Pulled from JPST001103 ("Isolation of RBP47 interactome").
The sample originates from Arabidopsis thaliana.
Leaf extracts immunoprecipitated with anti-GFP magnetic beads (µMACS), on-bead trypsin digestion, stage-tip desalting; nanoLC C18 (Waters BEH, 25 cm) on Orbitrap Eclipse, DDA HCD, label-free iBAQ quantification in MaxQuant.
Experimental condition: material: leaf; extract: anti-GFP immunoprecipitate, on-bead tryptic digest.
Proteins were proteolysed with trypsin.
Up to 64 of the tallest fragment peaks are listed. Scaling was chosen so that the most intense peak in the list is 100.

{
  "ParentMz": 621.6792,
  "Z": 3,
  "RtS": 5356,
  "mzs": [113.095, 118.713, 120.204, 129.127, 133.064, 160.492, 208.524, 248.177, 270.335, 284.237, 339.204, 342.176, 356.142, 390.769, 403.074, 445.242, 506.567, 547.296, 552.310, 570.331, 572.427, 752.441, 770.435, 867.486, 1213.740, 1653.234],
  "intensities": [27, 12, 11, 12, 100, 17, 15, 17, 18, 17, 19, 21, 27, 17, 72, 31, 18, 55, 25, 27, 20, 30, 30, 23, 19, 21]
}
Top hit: SGKPVTVTPEEGILIHVS
Estimated confidence: 60%
Other candidates: other (40%)
Observed mass: 1862.016 Da
Fragment ions: y10^2+ (547.296), b8 (770.435), b6 (570.331), internal PEE (356.142), b6-18 (552.310), b9 (867.486), y3 (342.176)